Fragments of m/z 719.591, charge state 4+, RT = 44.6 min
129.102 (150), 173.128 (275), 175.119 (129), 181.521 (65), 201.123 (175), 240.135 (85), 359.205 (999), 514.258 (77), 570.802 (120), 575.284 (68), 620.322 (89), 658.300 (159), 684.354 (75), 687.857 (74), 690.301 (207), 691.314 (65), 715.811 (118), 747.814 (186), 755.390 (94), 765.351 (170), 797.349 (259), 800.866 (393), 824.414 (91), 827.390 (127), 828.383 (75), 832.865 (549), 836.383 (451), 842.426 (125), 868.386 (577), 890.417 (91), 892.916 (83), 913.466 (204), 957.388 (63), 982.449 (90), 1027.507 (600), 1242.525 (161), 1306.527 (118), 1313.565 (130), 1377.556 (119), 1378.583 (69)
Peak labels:
ion	m/z
y1	175.119
y3	359.205
y5	575.284
y12++	690.301
y13++	747.814
y14++	797.349
y15++	832.865
y16++	868.386
b2	201.123
b6	684.354
b7	755.390
b8	842.426
b9	913.466
b10	1027.507
b10++	514.258
b11++	570.802
y12-CH4SO++	658.300
y13-CH4SO++	715.811
y14-CH4SO++	765.351
y15-CH4SO++	800.866
y16-CH4SO++	836.383
b8-H2O	824.414
a2	173.128
Proposed peptide: SLEKPEASANLAAVDERGEGM(ox)ETDPSR
Posterior probability: 99%
Could also be: n/a
Modified residues: oxidation on M21 | Calculated mass: 2874.3301 Da | Backbone bonds with an ion: 14 of 26 | Organism: Toxoplasma gondii | Residues whose order the peaks leave open: S1-L2, E3-E6, E16-E22, T23-D24, P25-S26

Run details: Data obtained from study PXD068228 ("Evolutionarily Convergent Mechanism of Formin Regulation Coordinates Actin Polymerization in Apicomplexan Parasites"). The biological material was derived from Toxoplasma gondii ME49. The digest was prepared with trypsin. MS instrument: Orbitrap Eclipse.